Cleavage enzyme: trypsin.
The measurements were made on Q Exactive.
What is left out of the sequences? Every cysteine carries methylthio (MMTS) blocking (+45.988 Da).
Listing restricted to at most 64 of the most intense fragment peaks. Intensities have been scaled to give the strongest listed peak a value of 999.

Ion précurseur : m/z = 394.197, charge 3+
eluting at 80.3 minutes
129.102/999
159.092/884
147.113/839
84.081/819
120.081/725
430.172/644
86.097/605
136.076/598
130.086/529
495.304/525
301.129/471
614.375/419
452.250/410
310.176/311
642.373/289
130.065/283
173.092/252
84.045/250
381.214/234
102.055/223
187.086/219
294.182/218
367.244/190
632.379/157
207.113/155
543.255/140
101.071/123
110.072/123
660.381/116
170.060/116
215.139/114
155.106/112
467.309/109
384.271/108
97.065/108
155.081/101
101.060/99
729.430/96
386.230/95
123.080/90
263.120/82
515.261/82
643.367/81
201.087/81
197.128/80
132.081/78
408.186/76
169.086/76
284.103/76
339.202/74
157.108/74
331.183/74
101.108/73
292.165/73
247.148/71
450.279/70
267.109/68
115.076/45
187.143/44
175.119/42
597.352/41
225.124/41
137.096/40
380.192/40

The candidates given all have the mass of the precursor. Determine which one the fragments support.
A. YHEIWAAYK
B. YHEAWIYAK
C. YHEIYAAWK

A = YHEIWAAYK.

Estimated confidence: 99%
Annotation:
84.045: imm(E-18)
84.081: imm(K-17)
86.097: imm(L/I)
101.108: imm(K)
102.055: imm(E)
110.072: imm(H)
129.102: y1-18
130.086: y1-17
136.076: imm(Y)
147.113: y1
159.092: imm(W)
292.165: y2-18
301.129: b2
310.176: y2
380.192: internal HEI
381.214: y3
430.172: b3
452.250: y4
515.261: a4
543.255: b4